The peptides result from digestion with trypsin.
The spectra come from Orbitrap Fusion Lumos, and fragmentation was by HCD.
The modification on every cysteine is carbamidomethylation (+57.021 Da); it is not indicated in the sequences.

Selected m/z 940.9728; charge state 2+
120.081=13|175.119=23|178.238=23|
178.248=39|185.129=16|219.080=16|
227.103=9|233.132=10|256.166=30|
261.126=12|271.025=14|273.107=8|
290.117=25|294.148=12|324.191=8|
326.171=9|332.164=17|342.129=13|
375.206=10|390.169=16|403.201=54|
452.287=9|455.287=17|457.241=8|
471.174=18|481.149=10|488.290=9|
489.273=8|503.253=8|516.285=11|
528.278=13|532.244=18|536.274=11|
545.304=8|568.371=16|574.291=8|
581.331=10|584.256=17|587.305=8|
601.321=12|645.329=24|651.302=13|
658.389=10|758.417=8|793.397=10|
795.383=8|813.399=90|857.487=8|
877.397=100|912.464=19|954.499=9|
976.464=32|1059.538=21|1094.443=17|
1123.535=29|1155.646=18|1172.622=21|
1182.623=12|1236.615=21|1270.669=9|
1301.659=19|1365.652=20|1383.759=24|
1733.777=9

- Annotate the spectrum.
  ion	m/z
immonium F	120.08
b2	185.13
int AM(ox)	219.08
int PE	227.10
int M(ox)I-CO	233.13
b3	256.17
int M(ox)I	261.13
int AAM(ox)	290.12
y2	294.15
int VPE	326.17
int AM(ox)I	332.16
int PED	342.13
a4	375.21
int M(ox)IE	390.17
b4	403.20
b5-CH4SO	452.29
int PEDE	471.17
a5	488.29
int ELFV	489.27
int M(ox)IEL	503.25
b5	516.29
y4	536.27
b6-CH4SO	581.33
int PEDEL	584.26
y5-CH4SO	587.31
b6	645.33
y5	651.30
b7	758.42
y13²⁺	813.40
y7	877.40
y8-CH4SO	912.46
y8	976.46
y9-CH4SO	1059.54
y9	1123.54
y10-CH4SO	1172.62
y10	1236.62
y11-CH4SO	1301.66
y11	1365.65

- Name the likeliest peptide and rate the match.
  IAAM(ox)IELFVPEDELM(ox)K
Conf.: 0.99

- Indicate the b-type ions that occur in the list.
  b2, b3, b4, b5, b6 and b7.